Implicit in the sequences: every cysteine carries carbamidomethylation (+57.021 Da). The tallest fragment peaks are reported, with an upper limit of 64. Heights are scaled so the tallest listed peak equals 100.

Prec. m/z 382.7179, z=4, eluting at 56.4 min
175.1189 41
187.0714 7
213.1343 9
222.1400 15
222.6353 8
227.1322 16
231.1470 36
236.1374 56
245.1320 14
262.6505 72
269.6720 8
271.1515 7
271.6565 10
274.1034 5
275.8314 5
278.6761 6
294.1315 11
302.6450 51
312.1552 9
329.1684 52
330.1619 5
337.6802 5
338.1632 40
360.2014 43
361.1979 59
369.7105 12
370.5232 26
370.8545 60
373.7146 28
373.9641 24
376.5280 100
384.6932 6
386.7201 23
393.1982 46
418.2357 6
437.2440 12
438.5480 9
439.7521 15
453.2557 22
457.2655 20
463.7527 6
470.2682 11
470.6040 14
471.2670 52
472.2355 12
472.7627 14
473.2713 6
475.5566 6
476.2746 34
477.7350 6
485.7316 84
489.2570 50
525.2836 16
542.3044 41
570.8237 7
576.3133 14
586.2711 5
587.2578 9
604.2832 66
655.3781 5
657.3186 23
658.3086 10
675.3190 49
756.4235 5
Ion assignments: 231.1470 [y3++], 576.3133 [y4], 386.7201 [y6++], 437.2440 [y7++], 472.7627 [y8++], 570.8237 [y10++], 457.2655 [y12+++], 476.2746 [y13+++], 655.3781 [b7], 756.4235 [b8], 222.6353 [y3-NH3++], 463.7527 [y8-H2O++], 369.7105 [b8-H2O++], 418.2357 [b9-H2O++], 525.2836 [b11-H2O++]
Best candidate: TGTKPVATPVDWKK (prob. 85%)
Modifications: none
Calculated mass: 1526.8457 Da
Precursor mass error: -2.1 ppm
Share of listed intensity explained: 14%
Backbone bonds with an ion: 8 of 13
Protein: Peroxiredoxin-6 (Prdx6, O08709)
Protein positions: 170-183
Species: Mus musculus
Neutral mass: 1526.842 Da
Peptide ends: one end was not made by the enzyme

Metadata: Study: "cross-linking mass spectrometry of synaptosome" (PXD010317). Taxon: Mus musculus. Recorded for this sample: run type: fraction series; strain: C57BL/6; material: hippocampus; extract: synaptosome fraction; treatment: DSSO cross-linking; fraction: SCX fraction 18. The digestion used trypsin. Data were collected with CID fragmentation on LTQ Orbitrap Elite.